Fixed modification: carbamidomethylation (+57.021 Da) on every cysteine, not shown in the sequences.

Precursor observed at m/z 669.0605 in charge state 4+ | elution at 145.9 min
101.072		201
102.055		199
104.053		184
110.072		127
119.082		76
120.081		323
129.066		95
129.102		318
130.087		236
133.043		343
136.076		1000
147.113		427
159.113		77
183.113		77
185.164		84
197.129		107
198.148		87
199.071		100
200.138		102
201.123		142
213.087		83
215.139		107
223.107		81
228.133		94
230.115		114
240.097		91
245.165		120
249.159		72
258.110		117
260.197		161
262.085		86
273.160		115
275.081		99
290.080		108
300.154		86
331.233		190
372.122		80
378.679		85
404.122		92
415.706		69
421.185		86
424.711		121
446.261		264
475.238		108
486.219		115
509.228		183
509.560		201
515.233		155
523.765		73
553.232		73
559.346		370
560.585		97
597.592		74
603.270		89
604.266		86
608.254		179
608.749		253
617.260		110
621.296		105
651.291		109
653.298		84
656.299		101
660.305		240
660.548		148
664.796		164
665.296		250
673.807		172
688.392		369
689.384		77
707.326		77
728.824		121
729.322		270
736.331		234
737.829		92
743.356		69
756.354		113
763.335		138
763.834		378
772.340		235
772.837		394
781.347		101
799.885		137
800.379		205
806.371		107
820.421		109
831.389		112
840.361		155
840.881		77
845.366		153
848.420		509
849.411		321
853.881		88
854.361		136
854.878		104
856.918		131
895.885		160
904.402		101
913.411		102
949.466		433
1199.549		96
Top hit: QEMMEYRHQIQSYTCEIDALK (firm)
Modified residues: only the fixed ones | Elemental formula: C113H177N31O38S3 | Theoretical neutral mass: 2672.2033 Da | Mass error: +3.6 ppm | From protein: Desmin (DES, P17661) | Organism: Homo sapiens | Measured neutral mass: 2672.213 Da
Explained peaks:
mz,ion
136.08,immonium Y
848.42,y7
949.47,y8
147.11,y1
772.84,b12-NH3^2+
559.35,y5
688.39,y6
133.04,immonium C(cam)
129.10,y1-H2O
729.32,b11-NH3^2+
446.26,y4
608.75,b9-NH3^2+
665.30,b10-NH3^2+
130.09,y1-NH3
772.34,b12-H2O^2+
101.07,a1
102.06,immonium E
331.23,y3
104.05,immonium M
608.25,b9-H2O^2+
673.81,b10^2+
664.80,prec-NH3^4+
260.20,y2
854.36,b13-NH3^2+
110.07,immonium H
728.82,b11-H2O^2+
424.71,y7^2+
258.11,b2
230.12,a2
831.39,y7-NH3
617.26,b9^2+
290.08,internal CE
475.24,y8^2+
913.41,b14^2+
904.40,b14-H2O^2+
781.35,b12^2+
1199.55,y10
737.83,b11^2+
240.10,b2-H2O
853.88,b13-H2O^2+
300.15,internal IDA
262.09,internal TC
372.12,b3-NH3
553.23,b8^2+
415.71,y7-H2O^2+

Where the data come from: In terms of species, the sample is from Homo sapiens. Sample details: material: colorectal tissue, microdissected cells (FFPE); clinical group: adenoma. Cleaved with trypsin. Dissociation method: HCD.